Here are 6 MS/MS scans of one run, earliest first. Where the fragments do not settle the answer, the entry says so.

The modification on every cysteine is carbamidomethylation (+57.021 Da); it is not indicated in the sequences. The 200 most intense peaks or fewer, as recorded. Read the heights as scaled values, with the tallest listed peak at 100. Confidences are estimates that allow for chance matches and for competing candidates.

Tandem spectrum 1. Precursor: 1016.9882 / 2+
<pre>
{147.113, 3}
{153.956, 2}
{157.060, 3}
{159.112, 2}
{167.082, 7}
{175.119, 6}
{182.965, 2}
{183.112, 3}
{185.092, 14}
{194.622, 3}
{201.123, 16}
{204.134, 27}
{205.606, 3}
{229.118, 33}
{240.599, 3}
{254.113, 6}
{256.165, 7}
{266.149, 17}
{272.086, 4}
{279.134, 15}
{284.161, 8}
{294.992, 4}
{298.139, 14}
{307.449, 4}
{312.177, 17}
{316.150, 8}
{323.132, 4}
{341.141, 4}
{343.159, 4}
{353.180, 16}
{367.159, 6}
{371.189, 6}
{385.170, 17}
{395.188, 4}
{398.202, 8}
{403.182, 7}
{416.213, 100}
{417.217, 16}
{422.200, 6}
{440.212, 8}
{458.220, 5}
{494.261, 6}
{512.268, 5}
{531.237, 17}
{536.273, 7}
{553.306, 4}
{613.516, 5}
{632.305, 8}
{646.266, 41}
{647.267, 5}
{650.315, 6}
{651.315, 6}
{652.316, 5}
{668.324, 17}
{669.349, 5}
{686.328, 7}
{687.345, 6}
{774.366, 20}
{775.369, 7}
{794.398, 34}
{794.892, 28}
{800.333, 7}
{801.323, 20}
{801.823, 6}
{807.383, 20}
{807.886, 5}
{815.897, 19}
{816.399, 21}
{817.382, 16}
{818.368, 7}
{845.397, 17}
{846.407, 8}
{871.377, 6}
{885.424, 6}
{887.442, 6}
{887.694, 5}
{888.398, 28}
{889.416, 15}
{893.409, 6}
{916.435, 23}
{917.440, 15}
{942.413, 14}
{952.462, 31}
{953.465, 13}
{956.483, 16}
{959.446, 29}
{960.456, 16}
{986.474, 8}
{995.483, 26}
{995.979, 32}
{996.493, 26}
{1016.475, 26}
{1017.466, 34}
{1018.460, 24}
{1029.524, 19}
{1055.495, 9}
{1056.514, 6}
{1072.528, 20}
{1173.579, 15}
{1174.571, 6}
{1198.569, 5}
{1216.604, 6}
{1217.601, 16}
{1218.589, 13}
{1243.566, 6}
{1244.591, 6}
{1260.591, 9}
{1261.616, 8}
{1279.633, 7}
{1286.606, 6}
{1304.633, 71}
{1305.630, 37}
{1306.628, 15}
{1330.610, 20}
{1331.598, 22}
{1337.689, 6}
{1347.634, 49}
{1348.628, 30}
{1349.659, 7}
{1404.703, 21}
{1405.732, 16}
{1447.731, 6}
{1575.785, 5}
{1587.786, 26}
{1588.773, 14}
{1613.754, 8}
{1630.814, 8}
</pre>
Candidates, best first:
1. LDSSPSVSSTLAAK[+43.0058]DDPDGK	secure
Explained intensity: 42%
Bonds covered: 15 of 19
From protein: Treacle protein (TCOF1, Q13428)
Species: Homo sapiens
Measured neutral mass: 2031.962 Da
Fragment ions:
147.113 y1
204.134 y2
416.213 y4
531.237 y5
646.266 y6
888.398 y8
959.446 y9
1072.528 y10
1173.579 y11
1260.591 y12
1347.634 y13
815.897 y16++
229.118 b2
316.150 b3
403.182 b4
686.328 b7
1216.604 b13
398.202 y4-H2O
800.333 y7-NH3
871.377 y8-NH3
942.413 y9-NH3
1055.495 y10-NH3
1243.566 y12-NH3
1330.610 y13-NH3
1613.754 y16-NH3
807.383 y16-NH3++
298.139 b3-H2O
385.170 b4-H2O
668.324 b7-H2O
1056.514 b11-H2O
201.123 a2
167.082 int(SP-H2O)
185.092 int(SP)
256.165 int(LAA)
266.149 int(PSV-H2O)
284.161 int(PSV)
371.189 int(SPSV)
458.220 int(PSVSS)
417.217 y4 isotope
647.267 y6 isotope
807.886 y16-NH3++ isotope
816.399 y16++ isotope
960.456 y9 isotope
1348.628 y13 isotope

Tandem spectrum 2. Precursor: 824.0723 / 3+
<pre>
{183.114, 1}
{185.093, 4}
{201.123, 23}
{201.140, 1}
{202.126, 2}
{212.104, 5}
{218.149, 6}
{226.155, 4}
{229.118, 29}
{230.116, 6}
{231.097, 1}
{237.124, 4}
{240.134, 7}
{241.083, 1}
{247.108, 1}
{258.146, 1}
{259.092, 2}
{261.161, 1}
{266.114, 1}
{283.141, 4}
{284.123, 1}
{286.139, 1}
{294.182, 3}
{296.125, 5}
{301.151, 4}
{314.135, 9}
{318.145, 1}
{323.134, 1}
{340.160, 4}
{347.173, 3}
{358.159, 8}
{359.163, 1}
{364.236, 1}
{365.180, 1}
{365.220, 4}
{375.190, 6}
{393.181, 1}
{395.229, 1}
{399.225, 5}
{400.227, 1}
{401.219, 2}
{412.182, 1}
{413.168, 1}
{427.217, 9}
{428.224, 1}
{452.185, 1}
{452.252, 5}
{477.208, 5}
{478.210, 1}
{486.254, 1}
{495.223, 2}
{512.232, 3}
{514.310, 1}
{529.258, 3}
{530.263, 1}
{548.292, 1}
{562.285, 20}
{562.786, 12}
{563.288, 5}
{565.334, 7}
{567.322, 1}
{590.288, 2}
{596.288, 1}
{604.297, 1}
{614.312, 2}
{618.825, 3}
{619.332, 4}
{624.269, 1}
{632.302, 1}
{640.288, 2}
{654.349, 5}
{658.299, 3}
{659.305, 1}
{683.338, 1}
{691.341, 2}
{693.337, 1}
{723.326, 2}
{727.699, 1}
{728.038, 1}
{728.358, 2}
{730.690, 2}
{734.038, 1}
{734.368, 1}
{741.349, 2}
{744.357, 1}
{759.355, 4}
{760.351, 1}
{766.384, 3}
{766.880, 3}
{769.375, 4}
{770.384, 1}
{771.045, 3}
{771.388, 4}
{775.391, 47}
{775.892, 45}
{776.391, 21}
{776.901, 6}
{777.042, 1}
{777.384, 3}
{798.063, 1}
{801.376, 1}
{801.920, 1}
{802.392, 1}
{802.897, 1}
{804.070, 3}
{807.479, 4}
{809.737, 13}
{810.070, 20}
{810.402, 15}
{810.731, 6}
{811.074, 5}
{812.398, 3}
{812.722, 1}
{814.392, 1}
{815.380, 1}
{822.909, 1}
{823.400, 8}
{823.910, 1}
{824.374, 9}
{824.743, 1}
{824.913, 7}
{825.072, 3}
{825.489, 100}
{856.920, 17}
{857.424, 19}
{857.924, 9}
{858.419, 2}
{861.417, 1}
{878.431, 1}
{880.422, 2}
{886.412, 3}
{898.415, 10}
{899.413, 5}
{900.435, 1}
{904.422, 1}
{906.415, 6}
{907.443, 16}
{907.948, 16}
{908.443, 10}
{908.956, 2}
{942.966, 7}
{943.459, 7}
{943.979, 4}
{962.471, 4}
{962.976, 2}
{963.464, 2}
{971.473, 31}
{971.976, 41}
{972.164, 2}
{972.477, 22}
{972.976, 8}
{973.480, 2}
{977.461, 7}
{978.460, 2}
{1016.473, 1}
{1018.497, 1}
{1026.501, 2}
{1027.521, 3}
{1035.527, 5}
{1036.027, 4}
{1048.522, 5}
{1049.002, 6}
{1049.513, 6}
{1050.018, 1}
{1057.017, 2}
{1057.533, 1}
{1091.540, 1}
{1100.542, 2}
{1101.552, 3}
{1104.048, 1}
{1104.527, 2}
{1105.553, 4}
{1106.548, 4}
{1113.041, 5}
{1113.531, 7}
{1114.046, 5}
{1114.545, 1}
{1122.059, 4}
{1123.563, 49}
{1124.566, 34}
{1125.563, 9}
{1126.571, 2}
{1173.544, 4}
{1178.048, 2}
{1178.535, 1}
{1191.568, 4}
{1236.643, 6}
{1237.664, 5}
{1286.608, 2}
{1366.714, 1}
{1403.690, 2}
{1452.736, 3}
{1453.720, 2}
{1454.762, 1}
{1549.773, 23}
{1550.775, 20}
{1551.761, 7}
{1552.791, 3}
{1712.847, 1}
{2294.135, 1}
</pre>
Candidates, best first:
1. VEEK[+43.0058]GATYPSEIPKEDSTTFAK	uncertain
2. [+43.0058]-VEEKGATYPSEIPKEDSTTFAK	uncertain
The fragments leave the site open.
From protein: LIM domain only protein 7 (LMO7, Q8WWI1)
Species: Homo sapiens
Measured neutral mass: 2469.195 Da
Fragment ions, assuming the first:
218.149 y2
365.220 y3
183.114 y3++
654.349 y6
769.375 y7
898.415 y8
1026.501 y9
1123.563 y10
562.285 y10++
1236.643 y11
618.825 y11++
683.338 y12++
1452.736 y13
1549.773 y14
775.391 y14++
1712.847 y15
856.920 y15++
907.443 y16++
942.966 y17++
971.473 y18++
1057.017 y19++
229.118 b2
358.159 b3
529.258 b4
1105.553 y10-H2O
766.384 y14-H2O++
962.471 y18-H2O++
1048.522 y19-NH3++
1113.041 y20-NH3++
512.232 b4-NH3
640.288 b6-NH3
741.349 b7-NH3
201.123 a2
185.093 int(PS)
226.155 int(PK)
231.097 int(EE-CO)
240.134 int(KE-H2O)
241.083 int(EE-H2O)
258.146 int(KE)
259.092 int(EE)
283.141 int(EK[+43.0058]-H2O)
296.125 int(PSE-H2O)
301.151 int(EK[+43.0058])
314.135 int(PSE)
427.217 int(PSEI)
658.299 int(PKEDST)
202.126 a2 isotope
359.163 b3 isotope
428.224 int(PSEI) isotope
530.263 b4 isotope
562.786 y10++ isotope
563.288 y10++ 2nd isotope
619.332 y11++ isotope
659.305 int(PKEDST) isotope
766.880 y14-H2O++ isotope
770.384 y7 isotope
775.892 y14++ isotope
776.391 y14++ 2nd isotope
857.424 y15++ isotope
857.924 y15++ 2nd isotope
858.419 y15++ 3rd isotope
899.413 y8 isotope
907.948 y16++ isotope
908.443 y16++ 2nd isotope
943.459 y17++ isotope
962.976 y18-H2O++ isotope
971.976 y18++ isotope
972.477 y18++ 2nd isotope
972.976 y18++ 3rd isotope
1106.548 y10-H2O isotope
1124.566 y10 isotope
1125.563 y10 2nd isotope
1126.571 y10 3rd isotope
1550.775 y14 isotope

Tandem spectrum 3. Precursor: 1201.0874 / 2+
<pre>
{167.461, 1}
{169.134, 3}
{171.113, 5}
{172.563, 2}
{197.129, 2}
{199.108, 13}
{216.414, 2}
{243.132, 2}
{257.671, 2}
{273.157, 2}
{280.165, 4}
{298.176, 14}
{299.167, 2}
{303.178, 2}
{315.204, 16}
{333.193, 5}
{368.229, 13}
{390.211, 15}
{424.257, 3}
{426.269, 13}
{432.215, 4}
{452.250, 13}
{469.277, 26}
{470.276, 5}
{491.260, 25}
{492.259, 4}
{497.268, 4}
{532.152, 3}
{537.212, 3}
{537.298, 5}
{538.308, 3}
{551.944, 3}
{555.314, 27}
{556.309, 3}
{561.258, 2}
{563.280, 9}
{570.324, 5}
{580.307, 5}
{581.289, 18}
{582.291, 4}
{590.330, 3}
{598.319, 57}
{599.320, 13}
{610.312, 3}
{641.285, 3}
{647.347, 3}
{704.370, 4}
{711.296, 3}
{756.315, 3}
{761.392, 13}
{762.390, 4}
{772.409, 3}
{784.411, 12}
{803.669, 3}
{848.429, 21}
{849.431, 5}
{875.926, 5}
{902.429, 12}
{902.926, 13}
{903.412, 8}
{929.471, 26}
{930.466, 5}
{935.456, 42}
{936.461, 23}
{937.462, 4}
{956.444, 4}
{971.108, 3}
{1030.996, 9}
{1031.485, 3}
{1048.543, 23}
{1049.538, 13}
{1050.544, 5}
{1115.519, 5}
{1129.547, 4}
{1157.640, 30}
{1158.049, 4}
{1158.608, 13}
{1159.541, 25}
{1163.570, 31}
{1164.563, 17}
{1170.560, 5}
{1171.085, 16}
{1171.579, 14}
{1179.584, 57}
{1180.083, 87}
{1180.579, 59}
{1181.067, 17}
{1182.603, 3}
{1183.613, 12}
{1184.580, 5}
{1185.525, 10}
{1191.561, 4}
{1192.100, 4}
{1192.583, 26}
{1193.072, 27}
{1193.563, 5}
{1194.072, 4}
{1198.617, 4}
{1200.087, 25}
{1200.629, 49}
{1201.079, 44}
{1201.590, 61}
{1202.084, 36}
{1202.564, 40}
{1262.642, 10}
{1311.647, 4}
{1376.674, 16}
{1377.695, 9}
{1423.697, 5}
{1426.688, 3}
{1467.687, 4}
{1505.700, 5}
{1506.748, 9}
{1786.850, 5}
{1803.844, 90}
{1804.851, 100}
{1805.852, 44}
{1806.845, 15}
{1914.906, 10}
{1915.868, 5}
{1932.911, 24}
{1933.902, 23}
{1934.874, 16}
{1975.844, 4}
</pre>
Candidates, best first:
1. TPVK[+43.0058]EPNSENVDISSGGGVTGWK	uncertain
2. [+43.0058]-TPVKEPNSENVDISSGGGVTGWK	uncertain
The fragments leave the site open.
From protein: Ras-related protein Rab-10 (RAB10, P61026)
Species: Homo sapiens
Measured neutral mass: 2400.160 Da
Fragment ions, assuming the first:
333.193 y2
390.211 y3
491.260 y4
590.330 y5
647.347 y6
704.370 y7
761.392 y8
848.429 y9
935.456 y10
1048.543 y11
1163.570 y12
1262.642 y13
1376.674 y14
1505.700 y15
1803.844 y18
902.429 y18++
1932.911 y19
199.108 b2
298.176 b3
469.277 b4
598.319 b5
1786.850 y18-NH3
1914.906 y19-H2O
1915.868 y19-NH3
280.165 b3-H2O
452.250 b4-NH3
580.307 b5-H2O
581.289 b5-NH3
171.113 a2
570.324 a5
1192.583 precursor-NH3++
1201.079 precursor++
169.134 int(PV-CO)
197.129 int(PV)
368.229 int(PVK[+43.0058])
497.268 int(PVK[+43.0058]E)
641.285 int(PNSENV)
470.276 b4 isotope
582.291 b5-NH3 isotope
599.320 b5 isotope
762.390 y8 isotope
849.431 y9 isotope
902.926 y18++ isotope
936.461 y10 isotope
937.462 y10 2nd isotope
1049.538 y11 isotope
1050.544 y11 2nd isotope
1201.590 precursor++ isotope
1202.084 precursor++ 2nd isotope
1804.851 y18 isotope
1805.852 y18 2nd isotope
1806.845 y18 3rd isotope
1933.902 y19 isotope

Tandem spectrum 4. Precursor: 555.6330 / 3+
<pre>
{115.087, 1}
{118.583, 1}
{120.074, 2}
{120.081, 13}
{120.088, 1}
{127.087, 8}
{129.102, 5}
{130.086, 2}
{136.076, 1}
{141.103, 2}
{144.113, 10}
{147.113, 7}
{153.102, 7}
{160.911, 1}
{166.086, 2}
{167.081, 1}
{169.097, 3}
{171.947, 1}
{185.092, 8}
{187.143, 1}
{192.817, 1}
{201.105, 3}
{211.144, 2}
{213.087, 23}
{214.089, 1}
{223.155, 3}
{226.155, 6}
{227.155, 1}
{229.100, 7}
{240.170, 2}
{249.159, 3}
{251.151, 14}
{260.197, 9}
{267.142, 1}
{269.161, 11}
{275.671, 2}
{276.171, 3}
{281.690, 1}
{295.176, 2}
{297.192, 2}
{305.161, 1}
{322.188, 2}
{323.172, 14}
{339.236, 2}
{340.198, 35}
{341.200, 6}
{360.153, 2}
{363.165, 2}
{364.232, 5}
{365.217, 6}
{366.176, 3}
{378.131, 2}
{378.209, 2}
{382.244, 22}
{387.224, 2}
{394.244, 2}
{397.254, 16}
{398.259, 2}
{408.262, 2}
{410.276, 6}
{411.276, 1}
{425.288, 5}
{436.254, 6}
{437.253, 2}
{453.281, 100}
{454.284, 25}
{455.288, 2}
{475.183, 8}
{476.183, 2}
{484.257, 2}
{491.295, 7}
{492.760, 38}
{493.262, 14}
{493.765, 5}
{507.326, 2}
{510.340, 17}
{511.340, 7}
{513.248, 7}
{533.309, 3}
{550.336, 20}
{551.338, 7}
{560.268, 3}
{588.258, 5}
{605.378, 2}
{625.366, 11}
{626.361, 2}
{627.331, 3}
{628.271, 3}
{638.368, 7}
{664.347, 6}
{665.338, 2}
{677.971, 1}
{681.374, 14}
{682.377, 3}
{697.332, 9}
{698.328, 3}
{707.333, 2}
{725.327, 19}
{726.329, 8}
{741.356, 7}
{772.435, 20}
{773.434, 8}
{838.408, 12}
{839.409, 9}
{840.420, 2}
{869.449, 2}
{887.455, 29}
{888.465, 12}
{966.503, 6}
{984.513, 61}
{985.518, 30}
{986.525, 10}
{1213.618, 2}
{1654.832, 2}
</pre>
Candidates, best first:
1. [+43.0058]-APKIPMPDFDLHLK	secure
Explained intensity: 78%
Bonds covered: 11 of 13
From protein: Neuroblast differentiation-associated protein AHNAK (AHNAK, Q09666)
Species: Homo sapiens
Measured neutral mass: 1663.877 Da
Fragment ions:
147.113 y1
260.197 y2
397.254 y3
510.340 y4
625.366 y5
772.435 y6
887.455 y7
984.513 y8
492.760 y8++
340.198 b3
453.281 b4
550.336 b5
275.671 b5++
681.374 b6
129.102 y1-H2O
130.086 y1-NH3
378.209 y6-NH3++
869.449 y7-H2O
966.503 y8-H2O
322.188 b3-H2O
323.172 b3-NH3
436.254 b4-NH3
533.309 b5-NH3
664.347 b6-NH3
425.288 a4
185.092 int(PD-CO)
201.105 int(PM-CO)
211.144 int(IP)
213.087 int(PD)
223.155 int(LH-CO)
226.155 int(PK)
229.100 int(PM)
251.151 int(LH)
339.236 int(PKI)
360.153 int(PDF)
364.232 int(LHL)
366.176 int(DLH)
378.131 int(DFD)
475.183 int(PDFD)
513.248 int(FDLH)
725.327 int(PDFDLH)
120.081 imm F
214.089 int(PD) isotope
341.200 b3 isotope
398.259 y3 isotope
437.253 b4-NH3 isotope
454.284 b4 isotope
455.288 b4 2nd isotope
476.183 int(PDFD) isotope
493.262 y8++ isotope
493.765 y8++ 2nd isotope
511.340 y4 isotope
551.338 b5 isotope
682.377 b6 isotope
726.329 int(PDFDLH) isotope
773.434 y6 isotope
888.465 y7 isotope
985.518 y8 isotope
986.525 y8 2nd isotope

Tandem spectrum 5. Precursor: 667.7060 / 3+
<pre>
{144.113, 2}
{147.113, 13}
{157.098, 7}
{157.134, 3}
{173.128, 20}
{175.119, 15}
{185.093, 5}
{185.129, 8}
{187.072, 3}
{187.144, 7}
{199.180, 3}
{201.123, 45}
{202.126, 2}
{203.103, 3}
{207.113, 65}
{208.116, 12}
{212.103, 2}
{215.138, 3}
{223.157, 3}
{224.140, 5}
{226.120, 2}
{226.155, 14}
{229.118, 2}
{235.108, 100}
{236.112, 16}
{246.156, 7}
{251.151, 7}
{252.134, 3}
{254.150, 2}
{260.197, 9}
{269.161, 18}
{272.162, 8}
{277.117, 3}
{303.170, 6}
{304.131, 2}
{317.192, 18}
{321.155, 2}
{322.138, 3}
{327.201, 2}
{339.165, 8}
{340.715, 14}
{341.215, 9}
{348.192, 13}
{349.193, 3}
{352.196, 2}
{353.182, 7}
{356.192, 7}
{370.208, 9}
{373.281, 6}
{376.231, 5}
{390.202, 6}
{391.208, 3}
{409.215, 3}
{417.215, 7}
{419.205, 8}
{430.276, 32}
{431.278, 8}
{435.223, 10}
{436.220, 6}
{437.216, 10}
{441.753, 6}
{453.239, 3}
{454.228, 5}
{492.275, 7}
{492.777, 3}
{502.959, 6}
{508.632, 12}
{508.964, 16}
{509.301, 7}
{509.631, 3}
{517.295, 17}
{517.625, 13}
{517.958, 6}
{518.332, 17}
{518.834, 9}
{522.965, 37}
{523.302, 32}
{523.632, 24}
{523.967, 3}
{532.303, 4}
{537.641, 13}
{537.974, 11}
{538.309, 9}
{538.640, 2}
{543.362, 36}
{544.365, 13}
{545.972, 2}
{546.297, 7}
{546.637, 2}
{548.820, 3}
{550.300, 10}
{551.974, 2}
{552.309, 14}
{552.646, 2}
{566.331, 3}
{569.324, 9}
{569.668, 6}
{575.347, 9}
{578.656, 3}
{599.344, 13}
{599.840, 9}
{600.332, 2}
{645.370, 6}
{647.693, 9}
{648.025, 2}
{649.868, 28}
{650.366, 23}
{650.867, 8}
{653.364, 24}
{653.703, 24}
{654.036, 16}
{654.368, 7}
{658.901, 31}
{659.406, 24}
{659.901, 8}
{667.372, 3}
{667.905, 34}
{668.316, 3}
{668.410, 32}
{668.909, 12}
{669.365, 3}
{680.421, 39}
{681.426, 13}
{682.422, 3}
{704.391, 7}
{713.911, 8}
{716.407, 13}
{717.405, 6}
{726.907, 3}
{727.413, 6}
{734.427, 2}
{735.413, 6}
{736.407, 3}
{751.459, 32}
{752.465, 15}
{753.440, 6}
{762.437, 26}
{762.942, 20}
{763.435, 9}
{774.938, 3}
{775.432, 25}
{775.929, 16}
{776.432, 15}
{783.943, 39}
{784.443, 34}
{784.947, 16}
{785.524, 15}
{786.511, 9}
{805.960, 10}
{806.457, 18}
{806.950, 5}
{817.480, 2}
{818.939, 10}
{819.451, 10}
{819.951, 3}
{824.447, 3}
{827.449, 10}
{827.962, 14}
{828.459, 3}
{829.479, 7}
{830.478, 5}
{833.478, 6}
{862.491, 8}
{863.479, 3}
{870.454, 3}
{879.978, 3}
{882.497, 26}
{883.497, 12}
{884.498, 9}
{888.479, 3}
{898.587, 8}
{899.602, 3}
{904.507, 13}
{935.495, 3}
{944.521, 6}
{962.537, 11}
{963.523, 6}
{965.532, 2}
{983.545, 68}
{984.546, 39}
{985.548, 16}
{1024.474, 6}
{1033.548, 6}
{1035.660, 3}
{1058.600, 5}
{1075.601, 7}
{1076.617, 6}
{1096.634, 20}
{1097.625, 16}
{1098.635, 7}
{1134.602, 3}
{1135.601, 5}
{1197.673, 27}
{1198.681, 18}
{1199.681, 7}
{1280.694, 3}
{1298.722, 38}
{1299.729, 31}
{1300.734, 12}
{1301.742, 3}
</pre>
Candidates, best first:
1. YALSPK[+43.0058]TTITMAHLLAAR	probable
Explained intensity: 54%
Bonds covered: 16 of 17
From protein: Protein FAM98B (FAM98B, Q52LJ0)
Species: Homo sapiens
Measured neutral mass: 2000.096 Da
Fragment ions:
175.119 y1
246.156 y2
317.192 y3
430.276 y4
543.362 y5
680.421 y6
340.715 y6++
751.459 y7
376.231 y7++
882.497 y8
441.753 y8++
983.545 y9
492.275 y9++
1096.634 y10
548.820 y10++
1197.673 y11
599.344 y11++
1298.722 y12
649.868 y12++
735.413 y13++
783.943 y14++
827.449 y15++
551.974 y15+++
235.108 b2
348.192 b3
435.223 b4
352.196 b6++
453.239 b8++
734.427 y7-NH3
965.532 y9-H2O
726.907 y13-NH3++
774.938 y14-H2O++
775.432 y14-NH3++
818.939 y15-NH3++
417.215 b4-H2O
207.113 a2
157.098 int(SP-CO)
157.134 int(AL-CO)
173.128 int(LS-CO)
185.093 int(SP)
185.129 int(AL)
187.144 int(TI-CO)
201.123 int(LS)
203.103 int(TT)
215.138 int(TI)
223.157 int(HL-CO)
251.151 int(HL)
254.150 int(ALS-H2O)
269.161 int(PK[+43.0058])
272.162 int(ALS)
304.131 int(TMA)
356.192 int(SPK[+43.0058])
370.208 int(PK[+43.0058]T)
202.126 int(LS) isotope
208.116 a2 isotope
236.112 b2 isotope
341.215 y6++ isotope
349.193 b3 isotope
431.278 y4 isotope
492.777 y9++ isotope
544.365 y5 isotope
650.366 y12++ isotope
650.867 y12++ 2nd isotope
681.426 y6 isotope
752.465 y7 isotope
775.929 y14-NH3++ isotope
776.432 y14-NH3++ 2nd isotope
784.443 y14++ isotope
784.947 y14++ 2nd isotope
883.497 y8 isotope
884.498 y8 2nd isotope
984.546 y9 isotope
985.548 y9 2nd isotope
1198.681 y11 isotope
1199.681 y11 2nd isotope
1299.729 y12 isotope
1300.734 y12 2nd isotope
1301.742 y12 3rd isotope

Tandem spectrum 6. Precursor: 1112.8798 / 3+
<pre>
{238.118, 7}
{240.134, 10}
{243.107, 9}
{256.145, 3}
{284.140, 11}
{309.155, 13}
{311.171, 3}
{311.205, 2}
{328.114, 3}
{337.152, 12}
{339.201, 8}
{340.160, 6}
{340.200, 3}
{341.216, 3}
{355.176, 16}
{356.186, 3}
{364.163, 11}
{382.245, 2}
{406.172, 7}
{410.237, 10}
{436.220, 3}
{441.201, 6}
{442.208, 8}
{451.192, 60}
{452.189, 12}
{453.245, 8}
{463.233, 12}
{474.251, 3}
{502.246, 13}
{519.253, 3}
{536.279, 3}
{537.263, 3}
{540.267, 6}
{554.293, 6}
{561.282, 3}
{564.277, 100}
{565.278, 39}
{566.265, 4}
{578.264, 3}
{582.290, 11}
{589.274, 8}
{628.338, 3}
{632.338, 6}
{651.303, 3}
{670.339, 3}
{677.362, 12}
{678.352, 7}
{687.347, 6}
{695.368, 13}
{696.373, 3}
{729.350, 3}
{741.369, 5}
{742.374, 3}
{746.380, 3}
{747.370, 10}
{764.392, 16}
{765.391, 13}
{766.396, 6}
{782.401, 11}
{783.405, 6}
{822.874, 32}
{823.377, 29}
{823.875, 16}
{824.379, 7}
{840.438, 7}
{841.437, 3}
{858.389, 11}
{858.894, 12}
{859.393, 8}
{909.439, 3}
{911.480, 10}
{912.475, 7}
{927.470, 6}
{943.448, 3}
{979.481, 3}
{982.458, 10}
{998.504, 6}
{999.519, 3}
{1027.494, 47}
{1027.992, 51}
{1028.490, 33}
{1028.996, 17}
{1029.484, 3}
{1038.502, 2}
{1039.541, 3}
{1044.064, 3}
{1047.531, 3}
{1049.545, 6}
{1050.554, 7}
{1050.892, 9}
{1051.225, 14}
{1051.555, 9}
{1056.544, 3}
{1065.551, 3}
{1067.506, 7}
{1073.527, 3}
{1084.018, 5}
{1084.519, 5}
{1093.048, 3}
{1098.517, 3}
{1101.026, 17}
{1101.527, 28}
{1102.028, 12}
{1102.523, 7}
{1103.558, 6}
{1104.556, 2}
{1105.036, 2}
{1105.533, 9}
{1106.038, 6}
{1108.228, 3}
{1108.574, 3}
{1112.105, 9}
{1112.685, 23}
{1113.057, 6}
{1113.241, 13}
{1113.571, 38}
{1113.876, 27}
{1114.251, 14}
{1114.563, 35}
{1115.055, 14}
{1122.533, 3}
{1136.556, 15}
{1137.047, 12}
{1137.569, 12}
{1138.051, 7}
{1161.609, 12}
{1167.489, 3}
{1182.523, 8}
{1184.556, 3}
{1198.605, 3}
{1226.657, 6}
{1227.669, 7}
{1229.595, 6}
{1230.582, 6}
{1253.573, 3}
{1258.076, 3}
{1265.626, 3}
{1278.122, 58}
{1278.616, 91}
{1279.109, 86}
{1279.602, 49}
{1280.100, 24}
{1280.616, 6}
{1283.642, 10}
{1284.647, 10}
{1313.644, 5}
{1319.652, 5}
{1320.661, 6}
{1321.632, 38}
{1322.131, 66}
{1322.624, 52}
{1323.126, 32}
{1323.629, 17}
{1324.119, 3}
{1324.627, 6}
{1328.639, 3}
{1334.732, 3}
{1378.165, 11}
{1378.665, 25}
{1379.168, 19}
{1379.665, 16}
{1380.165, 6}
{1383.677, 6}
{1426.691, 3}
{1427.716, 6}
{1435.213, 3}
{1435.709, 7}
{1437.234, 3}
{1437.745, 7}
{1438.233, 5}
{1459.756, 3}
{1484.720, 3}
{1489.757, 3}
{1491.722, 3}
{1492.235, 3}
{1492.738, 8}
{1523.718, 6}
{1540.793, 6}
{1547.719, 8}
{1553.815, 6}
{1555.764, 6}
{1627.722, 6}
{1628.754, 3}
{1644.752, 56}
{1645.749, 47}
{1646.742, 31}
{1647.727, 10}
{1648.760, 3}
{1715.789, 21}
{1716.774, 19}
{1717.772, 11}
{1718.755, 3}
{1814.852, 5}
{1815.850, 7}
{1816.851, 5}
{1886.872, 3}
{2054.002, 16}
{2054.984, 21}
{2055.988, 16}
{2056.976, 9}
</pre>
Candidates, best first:
1. EPGANLLSPWAFPAAVAPPAGRPETTCDVCGK	probable
Explained intensity: 66%
Bonds covered: 17 of 31
From protein: Zinc finger protein 316 (ZNF316, A6NFI3)
Species: Homo sapiens
Measured neutral mass: 3335.618 Da
Fragment ions:
364.163 y3
463.233 y4
578.264 y5
1547.719 y14
1644.752 y15
822.874 y15++
1715.789 y16
858.389 y16++
1814.852 y17
943.448 y18++
2054.002 y20
1027.494 y20++
1101.026 y21++
1229.595 y23++
1278.122 y24++
1321.632 y25++
1378.165 y26++
1491.722 y28++
1555.764 y30++
582.290 b6
695.368 b7
782.401 b8
1065.551 b10
1136.556 b11
1283.642 b12
1627.722 y15-NH3
337.152 b4-H2O
451.192 b5-H2O
564.277 b6-H2O
677.362 b7-H2O
678.352 b7-NH3
764.392 b8-H2O
1047.531 b10-H2O
1265.626 b12-H2O
554.293 a6
1108.574 a11
240.134 int(PAA)
243.107 int(GAN)
256.145 int(PW-CO)
284.140 int(PW)
339.201 int(PAAV)
340.160 int(PGAN)
341.216 int(NLL)
355.176 int(PWA)
410.237 int(PAAVA)
442.208 int(SPWA)
453.245 int(PGANL)
502.246 int(PWAF)
670.339 int(PWAFPA)
565.278 b6-H2O isotope
696.373 b7 isotope
765.391 b8-H2O isotope
766.396 b8-H2O 2nd isotope
783.405 b8 isotope
823.377 y15++ isotope
823.875 y15++ 2nd isotope
824.379 y15++ 3rd isotope
858.894 y16++ isotope
859.393 y16++ 2nd isotope
1027.992 y20++ isotope
1028.490 y20++ 2nd isotope
1028.996 y20++ 3rd isotope
1101.527 y21++ isotope
1102.028 y21++ 2nd isotope
1102.523 y21++ 3rd isotope
1137.569 b11 isotope
1278.616 y24++ isotope
1279.109 y24++ 2nd isotope
1279.602 y24++ 3rd isotope
1284.647 b12 isotope
1322.131 y25++ isotope
1322.624 y25++ 2nd isotope
1323.126 y25++ 3rd isotope
1378.665 y26++ isotope
1379.168 y26++ 2nd isotope
1379.665 y26++ 3rd isotope
1492.235 y28++ isotope
1492.738 y28++ 2nd isotope
1645.749 y15 isotope
1646.742 y15 2nd isotope
1815.850 y17 isotope
1816.851 y17 2nd isotope

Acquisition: Source organism: Homo sapiens. Experimental condition: strain: LoVo. The proteins had been digested by trypsin. How were the ions fragmented? By HCD.